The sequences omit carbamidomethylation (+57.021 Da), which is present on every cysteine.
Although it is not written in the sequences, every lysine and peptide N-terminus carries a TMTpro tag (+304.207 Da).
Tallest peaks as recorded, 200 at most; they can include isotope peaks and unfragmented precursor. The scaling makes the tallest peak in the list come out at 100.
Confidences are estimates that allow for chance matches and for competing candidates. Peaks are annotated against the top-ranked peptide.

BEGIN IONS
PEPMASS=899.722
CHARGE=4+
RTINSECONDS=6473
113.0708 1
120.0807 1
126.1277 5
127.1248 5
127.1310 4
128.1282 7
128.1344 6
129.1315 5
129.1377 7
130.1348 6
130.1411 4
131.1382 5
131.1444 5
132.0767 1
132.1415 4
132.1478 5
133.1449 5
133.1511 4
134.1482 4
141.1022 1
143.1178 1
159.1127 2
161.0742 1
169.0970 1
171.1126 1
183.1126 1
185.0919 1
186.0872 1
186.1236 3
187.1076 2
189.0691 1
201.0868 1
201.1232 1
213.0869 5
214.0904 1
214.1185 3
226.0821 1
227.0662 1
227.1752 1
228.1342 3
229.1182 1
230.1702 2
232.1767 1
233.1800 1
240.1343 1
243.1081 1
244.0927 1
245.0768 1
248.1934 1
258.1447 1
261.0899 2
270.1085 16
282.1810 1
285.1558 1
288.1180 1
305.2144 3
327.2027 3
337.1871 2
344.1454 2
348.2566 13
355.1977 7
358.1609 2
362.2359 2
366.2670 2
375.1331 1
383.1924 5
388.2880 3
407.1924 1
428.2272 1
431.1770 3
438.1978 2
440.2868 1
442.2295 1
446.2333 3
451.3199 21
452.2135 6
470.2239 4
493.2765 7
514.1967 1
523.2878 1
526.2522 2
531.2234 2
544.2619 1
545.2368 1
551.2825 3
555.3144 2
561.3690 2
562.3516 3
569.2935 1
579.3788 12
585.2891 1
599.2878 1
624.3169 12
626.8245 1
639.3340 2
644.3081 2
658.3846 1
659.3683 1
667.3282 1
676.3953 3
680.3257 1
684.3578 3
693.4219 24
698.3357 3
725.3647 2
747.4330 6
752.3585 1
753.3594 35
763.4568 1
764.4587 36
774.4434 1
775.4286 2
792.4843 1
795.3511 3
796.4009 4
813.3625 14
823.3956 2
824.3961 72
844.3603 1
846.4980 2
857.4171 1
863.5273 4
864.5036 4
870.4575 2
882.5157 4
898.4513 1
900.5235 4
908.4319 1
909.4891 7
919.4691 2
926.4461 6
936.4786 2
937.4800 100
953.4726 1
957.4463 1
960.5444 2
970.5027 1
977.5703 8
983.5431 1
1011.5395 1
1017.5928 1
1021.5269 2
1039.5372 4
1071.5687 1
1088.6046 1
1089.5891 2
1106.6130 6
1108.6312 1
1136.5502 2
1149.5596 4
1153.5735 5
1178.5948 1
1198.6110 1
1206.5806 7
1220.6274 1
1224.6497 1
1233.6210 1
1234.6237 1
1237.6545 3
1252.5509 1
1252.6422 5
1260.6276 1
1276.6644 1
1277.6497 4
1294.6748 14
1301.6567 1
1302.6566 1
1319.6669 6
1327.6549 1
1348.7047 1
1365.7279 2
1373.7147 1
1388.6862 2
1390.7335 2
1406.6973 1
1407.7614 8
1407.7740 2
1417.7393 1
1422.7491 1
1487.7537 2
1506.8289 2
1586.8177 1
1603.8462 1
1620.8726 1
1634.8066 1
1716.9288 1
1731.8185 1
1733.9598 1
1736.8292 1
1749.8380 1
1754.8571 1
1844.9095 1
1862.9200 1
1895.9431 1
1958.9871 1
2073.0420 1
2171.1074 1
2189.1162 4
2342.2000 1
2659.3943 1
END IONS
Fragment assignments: 937.4800: b6, 824.3961: b5, 764.4587: y4, 753.3594: b4, 693.4219: y3, 451.3199: y1, 270.1085: internal PDG, 1294.6748: y9, 579.3788: y2, 624.3169: b3, 977.5703: y6, 1407.7614: y10, 493.2765: b2, 1206.5806: b9, 128.1282: reporter, 129.1377: reporter, 909.4891: a6, 1319.6669: b10, 130.1348: reporter, 747.4330: y4-NH3, 1106.6130: y7, 128.1344: reporter, 383.1924: internal LPDG, 131.1382: reporter, 126.1277: reporter, 129.1315: reporter, 132.1478: reporter, 131.1444: reporter, 213.0869: internal PD, 127.1248: reporter, 133.1449: reporter, 132.1415: reporter, 863.5273: y5, 127.1310: reporter, 130.1411: reporter, 1277.6497: y9-NH3, 1149.5596: b8, 133.1511: reporter, 796.4009: a5, 2189.1162: b18, 134.1482: reporter, 470.2239: internal PDGLS, 562.3516: y2-NH3, 676.3953: y3-NH3, 1237.6545: y8, 327.2027: internal LNV, 228.1342: internal LN, 186.1236: internal NV-CO, 305.2144: tag ion, 431.1770: internal SVED, 214.1185: internal NV, 1388.6862: b11-H2O, 1390.7335: y10-NH3, 919.4691: b6-H2O, 1487.7537: b12-H2O, 725.3647: a4, 846.4980: y5-NH3, 261.0899: internal ME, 1089.5891: y7-NH3, 639.3340: y9-NH3^2, 159.1127: internal SV-CO, 960.5444: y6-NH3, 561.3690: y2-H2O, 362.2359: b1, 358.1609: internal EDI, 187.1076: internal SV, 344.1454: internal VED, 1506.8289: y11, 244.0927: internal EN, 1620.8726: y12, 245.0768: internal ED, 1749.8380: b14, 229.1182: internal VE, 201.1232: internal LS, 226.0821: internal EN-H2O, 1731.8185: b14-H2O, 569.2935: internal PDGLSV, 440.2868: internal ILNV, 189.0691: internal GM, 375.1331: internal MEN, 161.0742: internal GM-CO, 1844.9095: b15-H2O, 2659.3943: y22, 185.0919: internal PD-CO, 2171.1074: b18-H2O, 1220.6274: y8-NH3, 258.1447: internal GLS, 1406.6973: b11, 282.1810: internal ALP, 1862.9200: b15, 1733.9598: y13, 285.1558: internal NVA, 169.0970: internal SV-H2O, 1603.8462: y12-NH3, 143.1178: internal GL-CO, 171.1126: internal GL, 243.1081: internal NQ, 1088.6046: y7-H2O, 183.1126: internal LS-H2O, 214.0904: internal PD+i, 227.1752: internal IL, 240.1343: internal GLS-H2O, 1276.6644: y9-H2O, 227.0662: internal ED-H2O, 186.0872: internal AN, 1716.9288: y13-NH3, 1302.6566: b10-H2O+i, 1634.8066: b13, 2342.2000: b20-NH3, 1301.6567: b10-H2O, 1178.5948: a9, 201.0868: internal EA
Candidates: {"GMMEALPDGLSVEDILNVLGMENVANQK": 0.99}
Mods: only the fixed ones; Chemical formula: C142[13C]14H261N35[15N]4O50S3; Monoisotopic mass: 3594.8593 Da; Intensity explained: 78%; Cleavages seen: 25 of 27; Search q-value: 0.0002; Stretches of unproven order: P7-D8, V12-E13

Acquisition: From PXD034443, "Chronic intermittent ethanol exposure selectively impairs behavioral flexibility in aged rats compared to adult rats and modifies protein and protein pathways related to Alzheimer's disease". Source species: Rattus norvegicus. Sample conditions: material: hippocampus; time: young adult (8 weeks old at start); tmt mix: ethanol gavage and water gavage rats; fraction: 9. Digest: trypsin. Tandem mass spectra were obtained on Q Exactive HF.